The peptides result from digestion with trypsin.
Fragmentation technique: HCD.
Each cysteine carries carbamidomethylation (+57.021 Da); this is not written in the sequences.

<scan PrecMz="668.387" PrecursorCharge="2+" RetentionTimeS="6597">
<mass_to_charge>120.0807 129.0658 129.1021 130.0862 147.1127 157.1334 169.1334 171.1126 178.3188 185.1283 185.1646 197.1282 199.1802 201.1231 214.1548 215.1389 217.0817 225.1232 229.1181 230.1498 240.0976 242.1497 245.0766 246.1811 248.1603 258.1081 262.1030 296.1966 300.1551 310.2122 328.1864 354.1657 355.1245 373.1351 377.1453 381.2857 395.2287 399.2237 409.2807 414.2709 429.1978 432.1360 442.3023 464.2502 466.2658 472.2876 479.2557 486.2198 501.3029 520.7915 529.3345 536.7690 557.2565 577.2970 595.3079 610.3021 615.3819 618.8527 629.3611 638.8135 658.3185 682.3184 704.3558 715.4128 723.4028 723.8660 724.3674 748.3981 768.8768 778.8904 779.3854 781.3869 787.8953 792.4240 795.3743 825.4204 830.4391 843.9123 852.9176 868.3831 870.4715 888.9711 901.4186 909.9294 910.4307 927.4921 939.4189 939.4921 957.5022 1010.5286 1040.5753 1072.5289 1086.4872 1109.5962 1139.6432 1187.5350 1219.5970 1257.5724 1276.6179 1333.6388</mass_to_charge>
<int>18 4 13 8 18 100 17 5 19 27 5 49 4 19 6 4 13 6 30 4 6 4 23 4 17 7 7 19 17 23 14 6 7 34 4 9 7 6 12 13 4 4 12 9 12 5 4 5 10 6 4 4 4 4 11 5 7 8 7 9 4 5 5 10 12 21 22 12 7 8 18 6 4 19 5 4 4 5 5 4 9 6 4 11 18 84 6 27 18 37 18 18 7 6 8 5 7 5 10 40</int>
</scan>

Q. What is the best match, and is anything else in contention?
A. VPVLPDWSPVVK (0.99)

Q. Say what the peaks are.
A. 129.1021 y1-H2O, 130.0862 y1-NH3, 147.1127 y1, 169.1334 a2, 197.1282 b2, 246.1811 y2, 296.1966 b3, 310.2122 int PVL, 381.2857 a4, 409.2807 b4, 442.3023 y4, 464.2502 y8^2+, 520.7915 y9^2+, 529.3345 y5, 618.8527 y11^2+, 682.3184 int PDWSPV, 715.4128 y6, 830.4391 y7, 927.4921 y8, 1040.5753 y9, 1139.6432 y10
Another precursor seems to contribute: AIDEQLGGFDSFKEAFTK/3 at m/z 668.33, with 185.1283 b2, 248.1603 y2, 300.1551 b3, 395.2287 y3, 429.1978 b4, 466.2658 y4, 557.2565 b5, 595.3079 y5, 723.4028 y6, 870.4715 y7, 957.5022 y8, 1072.5289 y9, 1219.5970 y10, 1276.6179 y11, 1333.6388 y12